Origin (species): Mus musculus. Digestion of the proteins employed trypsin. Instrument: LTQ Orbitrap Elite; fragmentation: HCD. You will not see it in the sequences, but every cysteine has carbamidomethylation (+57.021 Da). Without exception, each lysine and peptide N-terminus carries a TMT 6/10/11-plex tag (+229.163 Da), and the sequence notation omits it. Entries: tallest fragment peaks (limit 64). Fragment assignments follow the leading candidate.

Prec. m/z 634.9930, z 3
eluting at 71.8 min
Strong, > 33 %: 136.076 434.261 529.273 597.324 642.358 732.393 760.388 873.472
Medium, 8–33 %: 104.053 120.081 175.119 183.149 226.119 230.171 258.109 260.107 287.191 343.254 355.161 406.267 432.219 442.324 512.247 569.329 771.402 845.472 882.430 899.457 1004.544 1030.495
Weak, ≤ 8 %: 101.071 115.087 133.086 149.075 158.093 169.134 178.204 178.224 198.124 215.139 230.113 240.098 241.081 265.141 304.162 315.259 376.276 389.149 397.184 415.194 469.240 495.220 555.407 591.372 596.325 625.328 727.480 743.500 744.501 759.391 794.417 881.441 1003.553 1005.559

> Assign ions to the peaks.
y1 (175.119); y2 (304.162); y3 (432.219); y4 (529.273); y4++ (265.141); y5 (642.358); y6 (771.402); y7 (899.457); y8 (1030.495); b1 (287.191); b2 (434.261); b3 (597.324); b4 (760.388); b5 (873.472); y1-NH3 (158.093); y3-NH3 (415.194); y4-NH3 (512.247); y5-NH3 (625.328); y7-H2O (881.441); y7-NH3 (882.430); a2 (406.267); a3 (569.329); a4 (732.393); a5 (845.472); int PQ-CO (198.124); int PQ (226.119); int QE-CO (230.113); int QE-H2O (240.098); int QE (258.109); int MQ (260.107); int PQE (355.161); int MQE (389.149); Imm-Q (101.071); Imm-M (104.053); Imm-F (120.081); Imm-Y (136.076); intact tag (230.171)

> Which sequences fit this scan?
GFYYLMQELPQER
Confidence: 0.99

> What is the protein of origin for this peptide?
Long-chain specific acyl-CoA dehydrogenase, mitochondrial (Acadl, P51174), residues 280 to 292.

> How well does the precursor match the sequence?
The theoretical m/z is 634.9922, which gives an error of +1.2 ppm.